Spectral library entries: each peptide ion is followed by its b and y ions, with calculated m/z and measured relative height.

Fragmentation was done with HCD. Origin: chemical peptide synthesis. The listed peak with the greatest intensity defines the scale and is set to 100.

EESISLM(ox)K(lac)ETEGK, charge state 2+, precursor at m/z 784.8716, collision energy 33
147.113,60.9 (y1); 204.134,35.0 (y2); 259.092,39.6 (b2); 346.124,43.6 (b3); 434.225,23.8 (y4);
563.267,17.9 (y5); 763.383,37.1 (y6); 910.419,33.5 (y7); 1023.503,30.1 (y8); 1110.535,100.0 (y9)

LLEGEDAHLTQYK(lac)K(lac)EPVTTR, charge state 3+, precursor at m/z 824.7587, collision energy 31
175.119,51.1 (y1); 227.175,46.9 (b2); 276.167,10.7 (y2); 287.171,40.0 (y5^2); 377.214,33.8 (y3);
413.239,4.8 (b4); 433.206,6.7 (b8^2); 451.751,6.8 (y7^2); 540.272,5.9 (b10^2); 573.336,100.0 (y5);
685.833,1.0 (b12^2); 702.378,88.1 (y6); 872.965,2.9 (y13^2); 902.494,40.1 (y7); 965.997,2.9 (y15^2);
978.489,2.7 (b9); 1059.029,26.7 (y17^2); 1079.537,5.0 (b10); 1123.550,70.0 (y18^2); 1180.092,24.4 (y19^2);
1207.595,4.3 (b11); 1265.674,17.2 (y9); 1370.659,2.4 (b12); 1393.732,9.2 (y10); 1494.780,14.5 (y11);
1570.775,16.9 (b13)

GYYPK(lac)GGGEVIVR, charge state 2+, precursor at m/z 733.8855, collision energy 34
175.119,17.3 (y1); 221.092,9.5 (b2); 274.187,2.9 (y2); 384.155,1.9 (b3); 387.271,3.2 (y3);
486.340,6.2 (y4); 491.219,1.3 (b9^2); 493.785,7.8 (y9^2); 542.311,89.9 (y10^2); 615.382,1.0 (y5);
623.843,10.1 (y11^2); 672.404,3.7 (y6); 729.425,10.1 (y7); 786.447,69.7 (y8); 852.389,13.2 (b8);
986.563,29.3 (y9); 1083.616,100.0 (y10); 1246.679,4.9 (y11)

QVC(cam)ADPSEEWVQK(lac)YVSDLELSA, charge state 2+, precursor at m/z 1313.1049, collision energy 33
177.087,100.0 (y2); 228.134,81.3 (b2); 290.171,34.4 (y3); 1249.076,20.1 (y21^2)

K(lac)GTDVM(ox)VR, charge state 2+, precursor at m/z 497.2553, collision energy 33
175.119,94.5 (y1); 258.145,38.5 (b2); 274.187,11.4 (y2); 359.193,10.9 (b3); 520.291,19.8 (y4);
635.318,28.1 (y5); 736.366,43.6 (y6); 793.387,100.0 (y7); 819.392,9.6 (b7)

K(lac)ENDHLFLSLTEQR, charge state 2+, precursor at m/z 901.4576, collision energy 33
175.119,94.6 (y1); 303.178,48.4 (y2); 330.166,22.4 (b2); 444.209,9.4 (b3); 533.268,19.7 (y4);
559.236,16.6 (b4); 622.343,15.7 (y10^2); 646.352,15.6 (y5); 696.295,40.8 (b5); 733.384,59.0 (y6);
801.400,9.3 (y13^2); 809.379,35.2 (b6); 846.468,54.3 (y7); 956.447,22.5 (b7); 993.536,100.0 (y8);
1069.531,18.3 (b8); 1106.620,58.8 (y9); 1243.679,37.2 (y10); 1269.647,10.9 (b10); 1358.706,14.7 (y11);
1472.749,12.0 (y12)

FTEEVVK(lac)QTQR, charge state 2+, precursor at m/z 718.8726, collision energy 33
175.119,40.6 (y1); 249.123,24.2 (b2); 303.178,8.7 (y2); 378.166,5.5 (b3); 404.225,21.0 (y3);
507.209,17.6 (b4); 532.284,33.4 (y4); 606.277,5.1 (b5); 732.400,88.2 (y5); 831.468,100.0 (y6);
930.537,65.2 (y7); 1059.579,51.0 (y8); 1188.622,55.4 (y9); 1289.670,12.1 (y10)

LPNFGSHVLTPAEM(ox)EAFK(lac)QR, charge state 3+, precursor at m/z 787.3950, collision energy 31
175.119,100.0 (y1); 211.144,15.9 (b2); 303.178,21.7 (y2); 325.187,8.4 (b3); 325.685,3.1 (y4^2);
377.188,27.9 (b7^2); 426.722,19.9 (b8^2); 472.255,10.7 (b4); 483.264,4.8 (b9^2); 499.242,6.4 (y7^2);
503.294,19.2 (y3); 533.788,2.7 (b10^2); 582.314,9.1 (b11^2); 616.309,9.7 (b6); 647.808,39.9 (y10^2);
650.362,33.4 (y4); 682.354,4.3 (b13^2); 698.332,11.6 (y11^2); 721.399,41.0 (y5); 753.368,25.4 (b7);
755.872,0.7 (b14^2); 850.442,32.0 (y6); 852.436,25.8 (b8); 855.911,6.6 (b16^2); 916.454,2.8 (y15^2);
965.520,7.2 (b9); 997.477,14.5 (y7); 1066.568,16.2 (b10); 1075.520,5.9 (y18^2); 1126.520,9.1 (y8);
1163.621,0.5 (b11); 1197.557,2.9 (y9); 1294.610,20.7 (y10); 1395.657,3.7 (y11); 1508.741,3.4 (y12);
1510.736,0.9 (b14)